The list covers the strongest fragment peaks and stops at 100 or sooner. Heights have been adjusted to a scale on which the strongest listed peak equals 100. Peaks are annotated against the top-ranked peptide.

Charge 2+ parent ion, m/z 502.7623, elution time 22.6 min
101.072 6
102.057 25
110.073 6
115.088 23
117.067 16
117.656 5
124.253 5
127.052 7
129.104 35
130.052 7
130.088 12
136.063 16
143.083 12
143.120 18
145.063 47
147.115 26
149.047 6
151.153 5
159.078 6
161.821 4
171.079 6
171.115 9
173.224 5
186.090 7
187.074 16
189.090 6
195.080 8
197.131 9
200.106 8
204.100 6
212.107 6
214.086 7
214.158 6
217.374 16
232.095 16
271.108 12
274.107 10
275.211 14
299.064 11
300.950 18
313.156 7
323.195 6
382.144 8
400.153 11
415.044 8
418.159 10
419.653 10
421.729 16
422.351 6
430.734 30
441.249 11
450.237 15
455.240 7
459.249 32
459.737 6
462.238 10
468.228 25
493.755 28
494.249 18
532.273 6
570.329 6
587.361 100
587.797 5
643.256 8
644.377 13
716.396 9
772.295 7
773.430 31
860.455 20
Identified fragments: 147.12 [y1]; 275.21 [y2]; 587.36 [y5]; 716.40 [y6]; 773.43 [y7]; 860.46 [y8]; 430.73 [y8^2+]; 459.25 [y9^2+]; 145.06 [b2]; 232.10 [b3]; 418.16 [b5]; 129.10 [y1-H2O]; 130.09 [y1-NH3]; 570.33 [y5-NH3]; 421.73 [y8-H2O^2+]; 450.24 [y9-H2O^2+]; 127.05 [b2-H2O]; 214.09 [b3-H2O]; 271.11 [b4-H2O]; 400.15 [b5-H2O]; 117.07 [a2]; 204.10 [a3]; 493.76 [prec-H2O^2+]; 494.25 [prec-NH3^2+]; 159.08 [GE-CO internal]; 187.07 [GE internal]; 212.11 [PN internal]; 274.11 [SGE internal]; 313.16 [PNT internal]; 441.25 [PNTK internal]; 102.06 [imm. E]
Peptide: SGSGEPNTKK (confidence 99%)
Precursor mass error: +16.5 ppm
Intensity explained: 64%
Cleavages seen: 7 of 9
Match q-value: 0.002
Neutral mass: 1003.510 Da

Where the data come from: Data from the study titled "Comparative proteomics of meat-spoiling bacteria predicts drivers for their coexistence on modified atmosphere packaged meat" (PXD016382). The sample: material: bacterial cells; medium: meat simulation medium; time: exponential growth phase. Proteins were proteolysed with trypsin. The fragmentation method was HCD, and the measurements were made on Q Exactive HF-X.